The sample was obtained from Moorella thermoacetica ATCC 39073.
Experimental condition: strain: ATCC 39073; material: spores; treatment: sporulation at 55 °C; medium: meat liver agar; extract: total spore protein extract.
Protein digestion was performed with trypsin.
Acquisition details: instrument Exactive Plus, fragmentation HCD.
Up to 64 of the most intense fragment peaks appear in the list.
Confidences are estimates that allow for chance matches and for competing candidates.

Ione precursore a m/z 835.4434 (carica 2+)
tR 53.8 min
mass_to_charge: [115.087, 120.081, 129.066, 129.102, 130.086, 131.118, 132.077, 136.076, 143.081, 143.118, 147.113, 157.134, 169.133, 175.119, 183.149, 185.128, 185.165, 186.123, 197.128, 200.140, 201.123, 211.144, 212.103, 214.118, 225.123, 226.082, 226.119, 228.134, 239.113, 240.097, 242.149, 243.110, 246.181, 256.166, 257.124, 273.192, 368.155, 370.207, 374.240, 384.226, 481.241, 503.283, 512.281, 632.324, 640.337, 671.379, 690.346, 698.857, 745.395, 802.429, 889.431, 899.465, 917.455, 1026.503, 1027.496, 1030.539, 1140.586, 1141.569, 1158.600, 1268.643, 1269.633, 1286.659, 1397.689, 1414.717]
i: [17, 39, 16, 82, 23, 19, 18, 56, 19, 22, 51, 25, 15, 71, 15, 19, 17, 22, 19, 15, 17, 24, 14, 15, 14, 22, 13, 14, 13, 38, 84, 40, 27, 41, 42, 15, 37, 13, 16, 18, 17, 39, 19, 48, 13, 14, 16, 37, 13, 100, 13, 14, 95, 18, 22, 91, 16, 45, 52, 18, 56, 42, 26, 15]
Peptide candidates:
1) AAIQQQLDGLEEQVK	very strong, 99%
Elemental formula: C71H120N20O26
Theoretical neutral mass: 1668.8683 Da
Precursor error: +2.4 ppm
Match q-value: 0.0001
From protein: Phage shock protein A, PspA (Moth_0716, Q2RKK5)
Species: Moorella thermoacetica
Neutral mass: 1668.872 Da
Ion assignments:
ion	m/z
y7	802.429
y8	917.455
y9	1030.539
internal IQ	242.149
y1-H2O	129.102
y11-NH3	1269.633
y10	1158.600
y1	147.113
y5	632.324
y10-NH3	1141.569
y11	1286.659
internal QQ	257.124
b3	256.166
y4	503.283
y12-H2O++	698.857
y2	246.181
y12-NH3	1397.689
internal AI-CO	157.134
y1-NH3	130.086
internal AI	185.128
b2	143.081
b5	512.281
b4	384.226
y11-H2O	1268.643
a2	115.087
y3	374.240
y10-H2O	1140.586
internal QV-CO	200.140
y12	1414.717
internal QV	228.134
internal IQQ	370.207
b6	640.337